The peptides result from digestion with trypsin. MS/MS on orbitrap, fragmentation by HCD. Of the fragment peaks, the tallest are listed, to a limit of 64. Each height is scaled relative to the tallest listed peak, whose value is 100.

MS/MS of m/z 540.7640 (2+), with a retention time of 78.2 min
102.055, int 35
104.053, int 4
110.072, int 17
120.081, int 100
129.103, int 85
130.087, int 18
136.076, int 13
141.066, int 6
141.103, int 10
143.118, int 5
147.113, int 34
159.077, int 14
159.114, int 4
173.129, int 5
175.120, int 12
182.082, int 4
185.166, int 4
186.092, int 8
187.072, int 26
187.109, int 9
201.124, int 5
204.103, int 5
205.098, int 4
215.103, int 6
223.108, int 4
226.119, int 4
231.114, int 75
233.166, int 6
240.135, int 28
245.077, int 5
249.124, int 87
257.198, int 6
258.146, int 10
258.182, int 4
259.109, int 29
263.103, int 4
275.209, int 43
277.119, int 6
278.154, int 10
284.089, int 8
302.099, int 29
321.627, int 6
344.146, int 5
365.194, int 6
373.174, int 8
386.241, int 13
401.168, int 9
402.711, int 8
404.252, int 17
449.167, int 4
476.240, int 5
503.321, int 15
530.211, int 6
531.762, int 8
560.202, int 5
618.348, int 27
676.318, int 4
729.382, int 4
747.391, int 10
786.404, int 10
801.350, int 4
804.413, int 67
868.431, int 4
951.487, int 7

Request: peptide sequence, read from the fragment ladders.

For the precursor at m/z 540.7640 in charge state 2+, the neutral mass is 1079.513 Da.

From a start of water plus a proton (19.018), the y ions read from the C-terminal end:
y1 147.113: +128.095 = K
y2 275.209: +128.096 = K
y3 404.252: +129.043 = E
y4 503.321: +99.069 = V
y5 618.348: +115.027 = D
y6 747.391: +129.043 = E
y7 804.413: +57.022 = G
y8 951.487: +147.074 = F
MH+ exceeds the last y ion by 129.03, corresponding to E

Spectrum assigned to EFGEDVEKK (calc. 1079.514 Da).

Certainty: 0.99
Peak assignments: a1 = 102.055 | imm. F = 120.081 | y1-H2O = 129.103 | y1-NH3 = 130.087 | y1 = 147.113 | GE-CO internal = 159.077 | GE internal = 187.072 | DV-CO internal = 187.109 | FG internal = 205.098 | DV internal = 215.103 | EK-H2O internal = 240.135 | ED internal = 245.077 | a2 = 249.124 | y2-H2O = 257.198 | EK internal = 258.146 | y2-NH3 = 258.182 | b2-H2O = 259.109 | y2 = 275.209 | b2 = 277.119 | GED-H2O internal = 284.089 | GED internal = 302.099 | EDV internal = 344.146 | y6-H2O(2+) = 365.194 | y3-H2O = 386.241 | GEDV internal = 401.168 | y7(2+) = 402.711 | y3 = 404.252 | FGED internal = 449.167 | y8(2+) = 476.240 | y4 = 503.321 | precursor-H2O(2+) = 531.762 | b5-H2O = 560.202 | y5 = 618.348 | y6-H2O = 729.382 | y6 = 747.391 | y7-H2O = 786.404 | y7 = 804.413 | y8 = 951.487